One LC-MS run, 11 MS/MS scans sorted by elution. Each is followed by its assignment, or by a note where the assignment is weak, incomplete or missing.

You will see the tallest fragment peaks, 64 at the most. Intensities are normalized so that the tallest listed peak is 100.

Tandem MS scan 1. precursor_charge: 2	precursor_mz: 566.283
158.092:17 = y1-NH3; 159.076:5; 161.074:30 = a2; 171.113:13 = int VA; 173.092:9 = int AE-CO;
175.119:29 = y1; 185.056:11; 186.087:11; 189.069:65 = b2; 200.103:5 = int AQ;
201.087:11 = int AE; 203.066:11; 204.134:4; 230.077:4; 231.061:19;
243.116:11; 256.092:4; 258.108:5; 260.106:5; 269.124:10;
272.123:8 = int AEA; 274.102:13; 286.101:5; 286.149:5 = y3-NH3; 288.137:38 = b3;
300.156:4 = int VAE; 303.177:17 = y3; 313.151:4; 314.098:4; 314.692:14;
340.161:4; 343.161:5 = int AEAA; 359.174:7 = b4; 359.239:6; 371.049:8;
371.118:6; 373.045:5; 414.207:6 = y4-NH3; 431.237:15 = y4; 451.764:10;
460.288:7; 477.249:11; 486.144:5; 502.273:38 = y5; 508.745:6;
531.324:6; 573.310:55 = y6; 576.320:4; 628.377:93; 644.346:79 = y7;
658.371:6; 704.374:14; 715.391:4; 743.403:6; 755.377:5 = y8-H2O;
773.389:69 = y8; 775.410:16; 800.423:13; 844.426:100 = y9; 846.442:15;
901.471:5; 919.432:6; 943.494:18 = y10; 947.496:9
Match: GMVAEAAAQGAR - 99%
From protein: Hydrolase, carbon-nitrogen family (SPO0069, Q5LWM4)
Probably co-isolated: NATAAGAVC[Carbamidomethyl]LGK/2 at m/z 566.79, with b2 186.087, y2 204.134, y4 477.249, y5 576.320, y7 704.374, y8 775.410, y10 947.496

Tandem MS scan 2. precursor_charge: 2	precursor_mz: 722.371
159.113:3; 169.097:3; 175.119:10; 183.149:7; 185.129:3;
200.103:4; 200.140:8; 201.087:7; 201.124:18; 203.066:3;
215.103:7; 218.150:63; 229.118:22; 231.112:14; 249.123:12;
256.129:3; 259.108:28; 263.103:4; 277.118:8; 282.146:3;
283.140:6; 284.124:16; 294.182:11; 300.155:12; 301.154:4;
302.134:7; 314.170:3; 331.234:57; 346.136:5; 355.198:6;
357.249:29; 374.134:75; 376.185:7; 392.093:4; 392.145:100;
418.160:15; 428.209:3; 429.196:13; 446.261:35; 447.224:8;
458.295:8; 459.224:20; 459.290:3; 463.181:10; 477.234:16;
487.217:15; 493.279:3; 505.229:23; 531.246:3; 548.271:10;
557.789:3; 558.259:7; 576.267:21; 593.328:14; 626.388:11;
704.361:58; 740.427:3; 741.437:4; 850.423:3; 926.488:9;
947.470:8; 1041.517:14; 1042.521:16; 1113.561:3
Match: none found
Several fragments fit a peptide of similar m/z: VNSVDADNPATPIK/2 at m/z 720.87, with y3 357.249, y4 458.295, y6 626.388, y7 740.427, y10 1041.517

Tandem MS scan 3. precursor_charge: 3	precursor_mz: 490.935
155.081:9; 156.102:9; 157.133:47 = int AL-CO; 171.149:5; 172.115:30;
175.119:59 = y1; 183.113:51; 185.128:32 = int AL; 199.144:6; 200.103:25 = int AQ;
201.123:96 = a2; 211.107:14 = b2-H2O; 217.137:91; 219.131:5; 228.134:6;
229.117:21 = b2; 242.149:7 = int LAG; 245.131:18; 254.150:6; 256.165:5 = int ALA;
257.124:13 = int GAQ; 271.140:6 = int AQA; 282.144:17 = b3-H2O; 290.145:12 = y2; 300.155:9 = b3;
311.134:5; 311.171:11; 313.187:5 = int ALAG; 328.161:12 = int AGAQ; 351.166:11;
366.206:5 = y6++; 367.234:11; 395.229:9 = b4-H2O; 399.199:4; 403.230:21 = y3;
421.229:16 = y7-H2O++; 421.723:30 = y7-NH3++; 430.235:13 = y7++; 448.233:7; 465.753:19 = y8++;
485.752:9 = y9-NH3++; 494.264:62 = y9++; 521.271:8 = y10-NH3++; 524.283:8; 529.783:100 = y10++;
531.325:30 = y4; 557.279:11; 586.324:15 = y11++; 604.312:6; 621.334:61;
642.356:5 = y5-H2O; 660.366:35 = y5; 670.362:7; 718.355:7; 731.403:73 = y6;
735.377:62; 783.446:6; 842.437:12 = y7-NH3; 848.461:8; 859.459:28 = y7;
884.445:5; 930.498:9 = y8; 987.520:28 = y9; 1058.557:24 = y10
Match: EVALAGAQAEKLDR - 99%
From protein: RNA polymerase sigma factor RpoD (rpoD, Q5LSL7)
Probably co-isolated: MINPSYVR/2 at m/z 490.25, with b2 245.131, y4 524.283, y5 621.334, y6 735.377, y7 848.461

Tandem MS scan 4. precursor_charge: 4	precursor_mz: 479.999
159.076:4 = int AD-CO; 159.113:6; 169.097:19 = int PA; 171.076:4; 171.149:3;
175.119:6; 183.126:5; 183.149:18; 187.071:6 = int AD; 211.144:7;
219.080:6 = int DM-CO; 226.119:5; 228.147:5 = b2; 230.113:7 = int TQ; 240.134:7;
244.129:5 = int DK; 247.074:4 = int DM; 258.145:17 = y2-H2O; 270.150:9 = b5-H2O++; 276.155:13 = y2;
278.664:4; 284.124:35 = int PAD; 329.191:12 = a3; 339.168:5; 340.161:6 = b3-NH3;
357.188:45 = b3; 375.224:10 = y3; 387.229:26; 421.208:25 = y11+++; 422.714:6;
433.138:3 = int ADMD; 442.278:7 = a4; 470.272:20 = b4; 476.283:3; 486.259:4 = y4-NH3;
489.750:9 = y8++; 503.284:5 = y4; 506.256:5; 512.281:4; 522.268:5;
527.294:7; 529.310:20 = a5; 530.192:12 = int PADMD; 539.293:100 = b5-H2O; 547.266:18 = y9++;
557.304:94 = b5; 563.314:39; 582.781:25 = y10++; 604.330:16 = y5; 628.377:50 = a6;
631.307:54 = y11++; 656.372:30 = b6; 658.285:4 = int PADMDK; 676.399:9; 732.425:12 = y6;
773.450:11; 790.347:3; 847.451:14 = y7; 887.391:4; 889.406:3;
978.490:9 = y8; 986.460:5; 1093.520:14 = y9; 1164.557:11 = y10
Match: RAEISVPADMDKTQVEK - 99%
From protein: Leucine--tRNA ligase (leuS, Q5LMY0)

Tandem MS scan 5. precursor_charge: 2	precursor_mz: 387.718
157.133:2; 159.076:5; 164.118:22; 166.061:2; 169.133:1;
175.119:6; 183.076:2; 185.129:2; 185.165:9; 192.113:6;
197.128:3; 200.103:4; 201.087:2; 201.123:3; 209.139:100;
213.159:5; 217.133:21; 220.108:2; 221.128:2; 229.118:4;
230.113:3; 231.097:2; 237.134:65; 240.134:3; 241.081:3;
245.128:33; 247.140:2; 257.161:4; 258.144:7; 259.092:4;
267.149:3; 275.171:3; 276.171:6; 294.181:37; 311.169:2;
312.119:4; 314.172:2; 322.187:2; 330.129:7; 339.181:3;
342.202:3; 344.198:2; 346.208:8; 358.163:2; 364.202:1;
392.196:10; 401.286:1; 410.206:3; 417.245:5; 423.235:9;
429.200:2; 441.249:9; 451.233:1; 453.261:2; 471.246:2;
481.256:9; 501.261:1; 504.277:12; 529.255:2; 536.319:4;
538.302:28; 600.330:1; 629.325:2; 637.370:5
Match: unknown
Several fragments fit a peptide of similar m/z: LVEEALSAAQK/3 at m/z 386.88, with b2 213.159, y2 275.171, b3 342.202, y3 346.208, y4 417.245, b4 471.246, y5 504.277

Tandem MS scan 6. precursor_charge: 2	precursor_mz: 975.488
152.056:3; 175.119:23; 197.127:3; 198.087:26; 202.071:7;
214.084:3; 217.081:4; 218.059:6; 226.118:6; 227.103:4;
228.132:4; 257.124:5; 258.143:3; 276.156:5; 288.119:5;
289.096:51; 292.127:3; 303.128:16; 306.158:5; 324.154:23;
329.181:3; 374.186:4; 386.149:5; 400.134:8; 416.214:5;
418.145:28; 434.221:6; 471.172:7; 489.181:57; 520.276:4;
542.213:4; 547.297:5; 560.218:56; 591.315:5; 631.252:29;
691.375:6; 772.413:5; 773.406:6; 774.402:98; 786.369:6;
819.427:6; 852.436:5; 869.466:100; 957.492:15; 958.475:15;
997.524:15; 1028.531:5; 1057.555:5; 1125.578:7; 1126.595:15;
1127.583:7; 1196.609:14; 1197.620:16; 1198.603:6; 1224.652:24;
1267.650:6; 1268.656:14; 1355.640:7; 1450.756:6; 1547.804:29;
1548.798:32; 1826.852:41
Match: no confident match

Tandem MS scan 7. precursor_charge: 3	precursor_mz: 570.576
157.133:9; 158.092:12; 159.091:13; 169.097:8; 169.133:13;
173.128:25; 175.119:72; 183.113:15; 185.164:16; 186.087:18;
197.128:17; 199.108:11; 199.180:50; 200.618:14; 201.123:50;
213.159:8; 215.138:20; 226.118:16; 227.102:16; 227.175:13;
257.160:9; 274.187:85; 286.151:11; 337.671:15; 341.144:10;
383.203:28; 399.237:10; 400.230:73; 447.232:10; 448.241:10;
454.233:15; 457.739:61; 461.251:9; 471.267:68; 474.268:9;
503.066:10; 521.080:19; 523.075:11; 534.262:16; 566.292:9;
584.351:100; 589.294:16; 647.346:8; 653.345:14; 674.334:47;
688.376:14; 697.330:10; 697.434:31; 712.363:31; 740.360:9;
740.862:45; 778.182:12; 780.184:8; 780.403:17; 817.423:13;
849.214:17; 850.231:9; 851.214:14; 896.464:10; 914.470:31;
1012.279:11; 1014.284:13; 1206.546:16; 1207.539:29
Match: unknown

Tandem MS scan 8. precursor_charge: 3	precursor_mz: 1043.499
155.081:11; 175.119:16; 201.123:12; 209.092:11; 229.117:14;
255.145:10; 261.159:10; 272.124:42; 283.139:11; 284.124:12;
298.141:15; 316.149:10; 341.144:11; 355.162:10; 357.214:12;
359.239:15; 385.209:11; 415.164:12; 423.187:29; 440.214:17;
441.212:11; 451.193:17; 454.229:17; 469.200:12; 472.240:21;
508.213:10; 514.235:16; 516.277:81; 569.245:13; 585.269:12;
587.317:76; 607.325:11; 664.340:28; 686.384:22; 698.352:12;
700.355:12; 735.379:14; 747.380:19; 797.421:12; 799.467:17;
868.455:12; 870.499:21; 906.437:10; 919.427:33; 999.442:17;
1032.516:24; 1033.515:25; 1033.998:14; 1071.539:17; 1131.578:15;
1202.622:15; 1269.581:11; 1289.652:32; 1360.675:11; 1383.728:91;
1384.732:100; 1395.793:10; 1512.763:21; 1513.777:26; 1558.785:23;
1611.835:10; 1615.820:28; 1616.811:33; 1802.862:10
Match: not identified
Several fragments fit a peptide of similar m/z: GVDLSVEPGEMVALVAPSGAGK/2 at m/z 1042.04, with b3 272.124, b4 385.209, b5 472.240, y6 516.277, y7 587.317, y8 686.384, b7 700.355, y9 799.467, y10 870.499, y15 1383.728, y16 1512.763, y17 1611.835

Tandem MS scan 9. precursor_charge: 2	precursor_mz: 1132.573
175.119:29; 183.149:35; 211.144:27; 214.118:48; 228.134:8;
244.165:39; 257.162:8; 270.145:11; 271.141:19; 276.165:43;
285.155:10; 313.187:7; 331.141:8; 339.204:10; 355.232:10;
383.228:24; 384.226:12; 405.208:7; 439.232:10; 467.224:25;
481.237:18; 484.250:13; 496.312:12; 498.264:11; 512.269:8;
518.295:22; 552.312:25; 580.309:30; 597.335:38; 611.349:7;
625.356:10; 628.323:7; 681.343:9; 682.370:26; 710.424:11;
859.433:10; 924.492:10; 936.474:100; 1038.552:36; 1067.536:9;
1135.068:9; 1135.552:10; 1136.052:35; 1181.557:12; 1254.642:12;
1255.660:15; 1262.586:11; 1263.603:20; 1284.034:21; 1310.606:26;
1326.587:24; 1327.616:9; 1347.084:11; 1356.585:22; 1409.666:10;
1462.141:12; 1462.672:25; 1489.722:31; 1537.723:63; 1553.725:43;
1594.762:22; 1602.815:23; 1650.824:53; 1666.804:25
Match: no reliable match

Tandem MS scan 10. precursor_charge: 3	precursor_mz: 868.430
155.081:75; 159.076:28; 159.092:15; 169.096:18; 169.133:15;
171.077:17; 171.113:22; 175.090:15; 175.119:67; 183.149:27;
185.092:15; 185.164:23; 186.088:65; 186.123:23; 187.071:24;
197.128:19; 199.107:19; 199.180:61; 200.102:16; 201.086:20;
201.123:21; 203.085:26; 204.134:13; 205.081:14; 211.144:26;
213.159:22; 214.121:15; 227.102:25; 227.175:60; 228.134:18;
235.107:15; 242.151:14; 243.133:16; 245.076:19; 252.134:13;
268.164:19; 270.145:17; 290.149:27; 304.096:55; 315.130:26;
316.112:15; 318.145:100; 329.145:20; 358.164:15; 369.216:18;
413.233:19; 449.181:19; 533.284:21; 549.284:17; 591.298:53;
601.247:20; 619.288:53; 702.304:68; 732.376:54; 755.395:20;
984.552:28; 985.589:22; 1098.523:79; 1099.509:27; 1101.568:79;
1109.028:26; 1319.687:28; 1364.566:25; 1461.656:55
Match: no reliable match

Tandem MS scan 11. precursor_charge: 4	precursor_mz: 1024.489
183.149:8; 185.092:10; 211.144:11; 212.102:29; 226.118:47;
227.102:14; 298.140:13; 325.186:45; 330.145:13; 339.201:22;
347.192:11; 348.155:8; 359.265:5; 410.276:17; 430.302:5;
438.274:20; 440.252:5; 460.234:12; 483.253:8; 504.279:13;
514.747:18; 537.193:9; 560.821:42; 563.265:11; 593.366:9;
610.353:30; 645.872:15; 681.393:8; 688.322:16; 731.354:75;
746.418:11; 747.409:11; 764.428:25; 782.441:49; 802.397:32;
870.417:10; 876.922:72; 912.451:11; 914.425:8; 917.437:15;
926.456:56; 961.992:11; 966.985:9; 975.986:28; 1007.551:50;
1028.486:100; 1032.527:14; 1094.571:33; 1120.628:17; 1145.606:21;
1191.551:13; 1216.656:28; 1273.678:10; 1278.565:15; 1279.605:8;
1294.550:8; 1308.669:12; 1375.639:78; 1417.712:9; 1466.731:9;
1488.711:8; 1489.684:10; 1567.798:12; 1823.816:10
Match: no peptide assigned
Several fragments fit a peptide of similar m/z: GNDGDTTTFGVGATLVTSADVSEDAVYALVK/3 at m/z 1025.16, with y3 359.265, y4 430.302, y5 593.366, y10 1094.571, b14 1294.550, y12 1308.669, y14 1466.731

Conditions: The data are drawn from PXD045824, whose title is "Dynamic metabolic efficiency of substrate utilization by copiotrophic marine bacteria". Species listed for the study: Alteromonas macleodii and Ruegeria pomeroyi DSS-3. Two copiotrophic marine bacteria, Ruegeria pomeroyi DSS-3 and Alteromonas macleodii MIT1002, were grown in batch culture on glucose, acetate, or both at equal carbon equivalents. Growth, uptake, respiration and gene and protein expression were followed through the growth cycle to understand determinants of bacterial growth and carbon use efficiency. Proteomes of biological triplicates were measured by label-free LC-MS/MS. Sample details: strain: DSS-3; material: cells; medium: acetate. Peptides were produced with trypsin as the protease. Acquired on Orbitrap Fusion.